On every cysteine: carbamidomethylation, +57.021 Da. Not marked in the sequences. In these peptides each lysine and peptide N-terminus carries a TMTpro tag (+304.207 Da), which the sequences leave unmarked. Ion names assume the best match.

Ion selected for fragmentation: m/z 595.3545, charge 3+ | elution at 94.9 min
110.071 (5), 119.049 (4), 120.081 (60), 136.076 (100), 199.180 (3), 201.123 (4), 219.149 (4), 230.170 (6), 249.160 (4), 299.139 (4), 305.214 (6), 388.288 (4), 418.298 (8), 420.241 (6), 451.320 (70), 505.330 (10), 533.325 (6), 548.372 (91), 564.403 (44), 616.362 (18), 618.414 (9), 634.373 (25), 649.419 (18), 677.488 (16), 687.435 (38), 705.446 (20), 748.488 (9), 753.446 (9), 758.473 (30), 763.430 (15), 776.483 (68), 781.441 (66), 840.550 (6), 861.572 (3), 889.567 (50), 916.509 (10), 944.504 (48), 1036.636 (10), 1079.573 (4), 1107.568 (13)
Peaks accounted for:
451.320 y1 +K
564.403 y2 +I
677.488 y3 +L
840.550 y4 +Y
420.241 b1 +D
533.325 b2 +L
634.373 b3 +T
781.441 b4 +F
944.504 b5 +Y
1107.568 b6 +Y
616.362 b3-18
763.430 b4-18
505.330 a2
753.446 a4
916.509 a5
1079.573 a6
120.081 immonium F
136.076 immonium Y
305.214 tag ion
Possible identities:
  DLTFYYLIK	99%
Modified residues: only the fixed ones; Formula: C75[13C]14H136N12[15N]4O21; Calculated mass: 1783.0417 Da; Precursor error: -0.0 ppm; Backbone bonds with an ion: 8 of 8; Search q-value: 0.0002; Stretches of unproven order: none

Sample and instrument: The origin of the sample is Rattus norvegicus. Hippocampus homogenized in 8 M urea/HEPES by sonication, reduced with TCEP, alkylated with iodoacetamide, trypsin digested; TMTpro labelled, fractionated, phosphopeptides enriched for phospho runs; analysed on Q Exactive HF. Sample conditions: material: hippocampus; time: young adult (8 weeks old at start); tmt mix: ethanol gavage and water gavage rats; fraction: 16. Proteins were cut into peptides with trypsin. Instrument of acquisition: Q Exactive HF.